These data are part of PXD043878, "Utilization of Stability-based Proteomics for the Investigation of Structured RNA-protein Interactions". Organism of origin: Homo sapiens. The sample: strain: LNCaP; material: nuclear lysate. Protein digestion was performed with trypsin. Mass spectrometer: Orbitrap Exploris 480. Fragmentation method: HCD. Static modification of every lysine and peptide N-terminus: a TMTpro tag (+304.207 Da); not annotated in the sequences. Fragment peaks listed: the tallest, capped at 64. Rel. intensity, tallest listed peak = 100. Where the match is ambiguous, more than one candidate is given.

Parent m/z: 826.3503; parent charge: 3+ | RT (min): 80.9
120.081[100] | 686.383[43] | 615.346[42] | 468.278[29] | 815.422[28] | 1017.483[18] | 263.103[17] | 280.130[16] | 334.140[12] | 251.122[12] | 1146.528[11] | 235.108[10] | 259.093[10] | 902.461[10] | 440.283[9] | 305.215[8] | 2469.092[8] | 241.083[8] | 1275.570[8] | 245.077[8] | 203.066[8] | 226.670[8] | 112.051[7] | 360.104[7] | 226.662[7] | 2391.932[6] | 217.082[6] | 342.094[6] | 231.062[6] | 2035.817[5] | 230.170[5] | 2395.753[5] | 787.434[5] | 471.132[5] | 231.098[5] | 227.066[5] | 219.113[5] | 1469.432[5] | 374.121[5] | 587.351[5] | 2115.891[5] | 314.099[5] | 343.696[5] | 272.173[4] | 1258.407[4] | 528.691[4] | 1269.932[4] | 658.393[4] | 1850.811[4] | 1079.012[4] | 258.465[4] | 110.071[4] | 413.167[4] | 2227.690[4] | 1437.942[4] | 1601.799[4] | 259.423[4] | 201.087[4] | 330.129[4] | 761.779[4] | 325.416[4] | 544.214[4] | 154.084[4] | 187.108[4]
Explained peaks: 280.130 = y2; 468.278 = b1; 615.346 = b2; 686.383 = b3; 815.422 = b4; 902.461 = b5; 1017.483 = b6; 1146.528 = b7; 1275.570 = b8; 263.103 = y2-NH3; 440.283 = a1; 587.351 = a2; 658.393 = a3; 787.434 = a4; 201.087 = int(AE); 203.066 = int(SD); 217.082 = int(ES); 219.113 = int(FA); 227.066 = int(DE-H2O); 231.062 = int(DD); 231.098 = int(EE-CO); 241.083 = int(EE-H2O); 245.077 = int(DE); 259.093 = int(EE); 330.129 = int(DDV); 334.140 = int(DFA); 342.094 = int(EDD-H2O); 360.104 = int(EDD); 374.121 = int(DEE); 120.081 = imm. F; 305.215 = intact tag
Peptide: YFAESDEEEDDVDFAMFN 98%
Modified residues: only the fixed ones | Calculated monoisotopic mass: 2476.0225 Da | Precursor mass error: +2.6 ppm | Intensity explained: 73% | Cleavages seen: 9 of 17 | Source protein: DNA topoisomerase 2-beta (TOP2B, Q02880) | Measured neutral mass: 2476.029 Da